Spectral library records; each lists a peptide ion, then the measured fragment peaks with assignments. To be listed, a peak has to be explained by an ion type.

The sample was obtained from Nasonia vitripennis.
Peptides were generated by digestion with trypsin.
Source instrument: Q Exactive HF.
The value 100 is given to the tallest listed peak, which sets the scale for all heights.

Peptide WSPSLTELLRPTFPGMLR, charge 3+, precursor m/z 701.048
#1 958.029,21 <y17++>
#2 918.485,12 <y8>
#3 914.509,100 <y16++>
#4 905.991,4 <y16-NH3++>
#5 865.983,51 <y15++>
#6 856.971,6 <y15-H2O++>
#7 822.468,29 <y14++>
#8 765.923,39 <y13++>
#9 715.402,15 <y12++>
#10 650.879,13 <y11++>
#11 610.342,24 <y16+++ isotope>
#12 610.009,16 <y16+++>
#13 594.339,4 <y10++>
#14 573.315,6 <y5>
#15 537.794,4 <y9++>
#16 298.175,2 <internal PSL>
#17 280.165,6 <internal PSL-H2O>
#18 274.118,13 <b2>
#19 246.122,12 <a2>
#20 215.139,3 <internal LT>
#21 201.122,18 <internal SL>
#22 185.091,13 <internal SP>
#23 175.119,11 <y1>
#24 173.128,55 <internal SL-CO>
#25 167.081,6 <internal SP-H2O>
#26 159.091,29 <immonium W>
#27 157.096,8 <internal SP-CO>
Estimated confidence: near certain, 99%

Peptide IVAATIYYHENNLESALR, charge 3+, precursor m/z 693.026
#1 1508.713,18 <y12>
#2 1345.648,28 <y11>
#3 1182.583,45 <y10>
#4 1045.525,35 <y9>
#5 982.492,11 <y17++>
#6 932.962,57 <y16++>
#7 924.451,18 <y16-NH3++>
#8 916.479,22 <y8>
#9 897.944,16 <y15++ isotope>
#10 897.443,12 <y15++>
#11 861.926,14 <y14++>
#12 811.402,10 <y13++>
#13 754.859,23 <y12++>
#14 673.328,16 <y11++>
#15 591.795,28 <y10++>
#16 575.315,13 <y5>
#17 446.269,13 <y4>
#18 284.196,22 <b3>
#19 244.129,14 <internal AAT>
#20 226.117,16 <internal AAT-H2O>
#21 215.138,16 <internal TI>
#22 213.159,49 <b2>
#23 187.144,20 <internal TI-CO>
#24 185.164,100 <a2>
#25 175.119,14 <y1>
#26 171.112,27 <internal VA>
#27 143.117,26 <internal VA-CO>
Estimated confidence: near certain, 99%